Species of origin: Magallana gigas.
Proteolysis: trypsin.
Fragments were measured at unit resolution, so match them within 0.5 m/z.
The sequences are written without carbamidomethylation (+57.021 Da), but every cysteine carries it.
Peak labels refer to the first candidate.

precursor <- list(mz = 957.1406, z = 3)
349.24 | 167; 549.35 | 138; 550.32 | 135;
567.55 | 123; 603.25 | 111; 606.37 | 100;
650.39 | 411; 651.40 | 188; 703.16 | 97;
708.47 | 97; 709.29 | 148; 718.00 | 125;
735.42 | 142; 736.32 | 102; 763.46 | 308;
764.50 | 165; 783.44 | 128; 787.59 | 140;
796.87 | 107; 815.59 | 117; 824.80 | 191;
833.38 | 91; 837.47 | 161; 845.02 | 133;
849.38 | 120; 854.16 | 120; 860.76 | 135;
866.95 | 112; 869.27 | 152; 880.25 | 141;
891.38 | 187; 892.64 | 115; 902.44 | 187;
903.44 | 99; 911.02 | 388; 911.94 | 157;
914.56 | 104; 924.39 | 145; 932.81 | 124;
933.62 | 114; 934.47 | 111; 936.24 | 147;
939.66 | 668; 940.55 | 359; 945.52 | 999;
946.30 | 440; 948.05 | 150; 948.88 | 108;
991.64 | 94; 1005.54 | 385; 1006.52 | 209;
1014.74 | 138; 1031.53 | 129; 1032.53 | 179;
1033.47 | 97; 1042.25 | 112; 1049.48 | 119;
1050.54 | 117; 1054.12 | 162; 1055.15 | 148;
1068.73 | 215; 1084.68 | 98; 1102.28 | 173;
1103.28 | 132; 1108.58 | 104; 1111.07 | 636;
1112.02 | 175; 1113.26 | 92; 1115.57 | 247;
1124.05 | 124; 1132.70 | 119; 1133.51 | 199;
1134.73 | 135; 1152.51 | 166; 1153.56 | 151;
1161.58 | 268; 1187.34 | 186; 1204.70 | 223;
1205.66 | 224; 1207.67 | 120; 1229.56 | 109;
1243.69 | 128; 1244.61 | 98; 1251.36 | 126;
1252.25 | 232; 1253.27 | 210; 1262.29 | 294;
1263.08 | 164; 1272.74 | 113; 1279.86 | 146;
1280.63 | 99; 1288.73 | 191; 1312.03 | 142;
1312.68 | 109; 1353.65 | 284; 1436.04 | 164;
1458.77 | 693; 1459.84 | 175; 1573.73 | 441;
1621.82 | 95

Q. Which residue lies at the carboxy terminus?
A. Lysine (K).

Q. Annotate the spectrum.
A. y3 349.24, y5 549.35, b5 606.37, y6 650.39, y6 M+1 651.40, y13(2+) 718.00, b6 735.42, y7 763.46, y7 M+1 764.50, y15(2+) 796.87, b15(2+) 833.38, b7 849.38, y16(2+) 854.16, y8 891.38, y17(2+) 911.02, y9 1005.54, y9 M+1 1006.52, b9-H2O 1031.53, b9-NH3 1032.53, b9-NH3 M+1 1033.47, b9 1049.48, b19(2+) 1054.12, y10-H2O 1115.57, y21(2+) 1132.70, y10 1133.51, y11 1204.70, b23-H2O(2+) 1252.25

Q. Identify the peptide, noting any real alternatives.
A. YITDLENSLNNSATEAQNQITSLTTK
Confidence: secure, 99%

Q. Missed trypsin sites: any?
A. Missed cleavages: none.